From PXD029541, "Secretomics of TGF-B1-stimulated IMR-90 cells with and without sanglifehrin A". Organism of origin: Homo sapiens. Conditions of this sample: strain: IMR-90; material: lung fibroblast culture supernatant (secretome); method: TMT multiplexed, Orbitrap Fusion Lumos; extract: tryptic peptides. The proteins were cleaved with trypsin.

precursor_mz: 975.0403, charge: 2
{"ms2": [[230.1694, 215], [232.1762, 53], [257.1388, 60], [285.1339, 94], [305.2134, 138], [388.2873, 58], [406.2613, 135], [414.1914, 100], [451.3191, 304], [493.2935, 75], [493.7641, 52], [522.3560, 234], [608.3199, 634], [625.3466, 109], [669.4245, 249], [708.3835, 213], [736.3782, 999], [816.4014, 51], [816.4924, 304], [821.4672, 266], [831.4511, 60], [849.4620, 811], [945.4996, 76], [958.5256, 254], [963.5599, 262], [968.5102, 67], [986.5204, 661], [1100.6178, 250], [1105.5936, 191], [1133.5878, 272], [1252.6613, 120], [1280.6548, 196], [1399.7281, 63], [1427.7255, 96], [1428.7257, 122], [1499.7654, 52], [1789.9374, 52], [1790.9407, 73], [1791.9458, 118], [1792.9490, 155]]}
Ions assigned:
internal HF-CO	257.1388
internal HF	285.1339
cleaved tag	305.2134
b1	406.2613
y1	451.3191
b2	493.2935
b6^2+	493.7641
y2	522.3560
b3	608.3199
y3	669.4245
a4	708.3835
b4	736.3782
y4	816.4924
a5	821.4672
b5-H2O	831.4511
b5	849.4620
a6	958.5256
y5	963.5599
b6-H2O	968.5102
b6	986.5204
y6	1100.6178
a7	1105.5936
b7	1133.5878
a8	1252.6613
b8	1280.6548
a9	1399.7281
b9	1427.7255
b9 iso1	1428.7257
Likeliest peptide: [TMTpro]-TSDQIHFFFAK[TMTpro] (almost certain)
Elemental formula: C80[13C]14H139N17[15N]4O23; Precursor mass error: -2.2 ppm; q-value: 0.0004